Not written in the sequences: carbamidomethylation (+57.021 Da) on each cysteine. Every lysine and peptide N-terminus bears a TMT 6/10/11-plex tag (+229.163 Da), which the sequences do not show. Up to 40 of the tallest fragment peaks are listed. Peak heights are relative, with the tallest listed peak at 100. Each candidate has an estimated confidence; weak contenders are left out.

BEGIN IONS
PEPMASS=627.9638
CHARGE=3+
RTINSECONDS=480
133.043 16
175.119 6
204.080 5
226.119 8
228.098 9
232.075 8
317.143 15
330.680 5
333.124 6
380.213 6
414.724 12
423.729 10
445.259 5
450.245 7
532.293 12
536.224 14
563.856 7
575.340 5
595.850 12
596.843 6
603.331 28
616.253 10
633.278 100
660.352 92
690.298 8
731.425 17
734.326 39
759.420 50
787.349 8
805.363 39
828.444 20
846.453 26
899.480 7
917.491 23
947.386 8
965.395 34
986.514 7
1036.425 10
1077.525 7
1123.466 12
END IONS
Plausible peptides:
* TNSAGVSACATPSNCR 0.99
Elemental formula: C70[13C]4H125N24[15N]O28S2; Monoisotopic mass: 1880.8672 Da; Error: +1.3 ppm; Matched intensity: 87%; Backbone bonds with an ion: 12 of 15; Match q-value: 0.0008; Measured neutral mass: 1880.870 Da
Peak identities:
133.043	Imm-C(cam)
175.119	y1
204.080	int AC-28
232.075	int AC
317.143	y5^2
333.124	int CAT
445.259	b2
532.293	b3
536.224	y4
575.340	a4
603.331	b4
616.253	y5-17
633.278	y5
660.352	b5
731.425	a6
734.326	y6
759.420	b6
787.349	y7-18
805.363	y7
828.444	b7-18
846.453	b7
899.480	b8-18
917.491	b8
947.386	y8-18
965.395	y8
1036.425	y9
1077.525	b9
1123.466	y10

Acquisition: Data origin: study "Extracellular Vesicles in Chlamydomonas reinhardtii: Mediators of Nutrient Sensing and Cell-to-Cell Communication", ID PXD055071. Organism(s): Chlamydomonas reinhardtii. Conditions of this sample: material: extracellular vesicles from culture medium. Protein digestion was performed with trypsin. How were the spectra acquired? On Orbitrap Fusion, using HCD.